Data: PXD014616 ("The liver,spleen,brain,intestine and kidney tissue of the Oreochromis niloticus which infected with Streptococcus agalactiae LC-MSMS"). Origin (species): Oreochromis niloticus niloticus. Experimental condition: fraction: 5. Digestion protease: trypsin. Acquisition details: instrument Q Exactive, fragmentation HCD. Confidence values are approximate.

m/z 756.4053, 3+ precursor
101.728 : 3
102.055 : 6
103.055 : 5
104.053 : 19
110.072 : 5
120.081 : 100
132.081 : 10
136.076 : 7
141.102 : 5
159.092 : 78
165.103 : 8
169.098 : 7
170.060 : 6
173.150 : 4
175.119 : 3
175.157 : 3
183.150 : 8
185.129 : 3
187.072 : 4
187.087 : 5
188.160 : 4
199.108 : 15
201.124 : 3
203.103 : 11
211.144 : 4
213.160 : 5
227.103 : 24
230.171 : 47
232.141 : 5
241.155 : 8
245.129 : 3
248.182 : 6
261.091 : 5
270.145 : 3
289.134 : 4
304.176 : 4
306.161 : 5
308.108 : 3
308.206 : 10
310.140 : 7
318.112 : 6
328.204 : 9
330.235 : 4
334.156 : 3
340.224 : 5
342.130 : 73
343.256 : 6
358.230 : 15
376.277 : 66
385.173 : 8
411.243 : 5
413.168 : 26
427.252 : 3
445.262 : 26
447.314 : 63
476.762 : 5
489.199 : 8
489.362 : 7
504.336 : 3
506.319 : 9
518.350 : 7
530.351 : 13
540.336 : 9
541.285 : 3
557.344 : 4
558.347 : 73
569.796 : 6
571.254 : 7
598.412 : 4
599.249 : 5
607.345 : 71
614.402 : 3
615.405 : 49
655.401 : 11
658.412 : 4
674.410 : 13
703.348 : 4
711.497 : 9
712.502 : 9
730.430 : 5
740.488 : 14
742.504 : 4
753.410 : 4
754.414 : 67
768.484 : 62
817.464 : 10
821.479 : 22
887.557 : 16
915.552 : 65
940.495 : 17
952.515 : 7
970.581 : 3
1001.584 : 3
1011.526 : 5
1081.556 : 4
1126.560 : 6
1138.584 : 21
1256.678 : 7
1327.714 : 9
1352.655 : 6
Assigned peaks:
376.277  y1 +K[TMT6plex]
447.314  y2 +A
607.345  y3 +C[Carbamidomethyl]
304.176  y3++
754.414  y4 +F
940.495  y5 +W
1011.526  y6 +A
1126.560  y7 +D
1352.655  y9 +PE
358.230  b1 +[TMT6plex]-Q
445.262  b2 +S
558.347  b3 +L
655.401  b4 +P
768.484  b5 +L
915.552  b6 +F
1256.678  b9 +PED
1327.714  b10 +A
427.252  b2-H2O
540.336  b3-H2O
330.235  a1
530.351  a3
740.488  a5
887.557  a6
183.150  internal-LP-CO
187.072  internal-DA
199.108  internal-PE-CO
201.124  internal-SL
211.144  internal-LP
227.103  internal-PE
245.129  internal-FP
306.161  internal-WF-CO
308.108  internal-FC[Carbamidomethyl]
334.156  internal-WF
342.130  internal-PED
413.168  internal-PEDA
489.199  internal-FPED
599.249  internal-PEDAW
102.055  Imm-E
120.081  Imm-F
159.092  Imm-W
230.171  whole tag
Call: [TMT6plex]-QSLPLFPEDAWFC[Carbamidomethyl]AK[TMT6plex]
Confidence: confident
PTMs: a TMT 6/10/11-plex tag on the N-terminus, carbamidomethylation on C13 and a TMT 6/10/11-plex tag on K15 | Chemical formula: C101[13C]8H161N21[15N]2O27S | Monoisotopic mass: 2266.1862 Da | Precursor error: +3.5 ppm | Bond coverage: 13 of 14 | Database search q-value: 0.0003 | Protein: Arachidonate 12-lipoxygenase, 12R-type (LOC100706043, A0A669DJT9) | Residues: 74-88 | Taxon: Oreochromis niloticus